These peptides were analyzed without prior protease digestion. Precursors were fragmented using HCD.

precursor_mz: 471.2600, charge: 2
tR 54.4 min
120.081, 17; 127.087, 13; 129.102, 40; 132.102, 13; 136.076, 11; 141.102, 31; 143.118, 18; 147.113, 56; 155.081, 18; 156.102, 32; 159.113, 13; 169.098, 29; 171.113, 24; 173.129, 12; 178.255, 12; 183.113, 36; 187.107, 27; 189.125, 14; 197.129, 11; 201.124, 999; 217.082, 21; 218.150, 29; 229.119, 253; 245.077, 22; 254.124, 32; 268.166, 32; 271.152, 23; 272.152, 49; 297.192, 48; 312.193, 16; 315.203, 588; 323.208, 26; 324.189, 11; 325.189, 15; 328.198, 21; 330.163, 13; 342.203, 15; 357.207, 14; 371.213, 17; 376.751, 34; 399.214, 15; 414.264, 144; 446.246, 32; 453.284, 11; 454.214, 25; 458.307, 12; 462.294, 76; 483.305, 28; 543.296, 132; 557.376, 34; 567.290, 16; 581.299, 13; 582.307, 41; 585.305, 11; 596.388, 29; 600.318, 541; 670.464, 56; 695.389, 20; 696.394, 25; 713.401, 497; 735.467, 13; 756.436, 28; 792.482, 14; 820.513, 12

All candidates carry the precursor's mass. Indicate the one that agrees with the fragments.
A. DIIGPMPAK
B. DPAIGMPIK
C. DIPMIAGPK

Option A, DIIGPMPAK.

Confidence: very high
Peak identities:
127.087	GP-CO internal
129.102	y(1)-H2O+
141.102	PA-CO internal
143.118	IG-CO internal
147.113	y(1)+
155.081	GP internal
169.098	PA internal
171.113	IG internal
201.124	a(2)+
218.150	y(2)+
229.119	b(2)+
268.166	IGP internal
272.152	y(5)++
297.192	y(3)-H2O+
315.203	y(3)+
324.189	b(3)-H2O+
342.203	b(3)+
357.207	y(7)++
446.246	y(4)+
543.296	y(5)+
600.318	y(6)+
713.401	y(7)+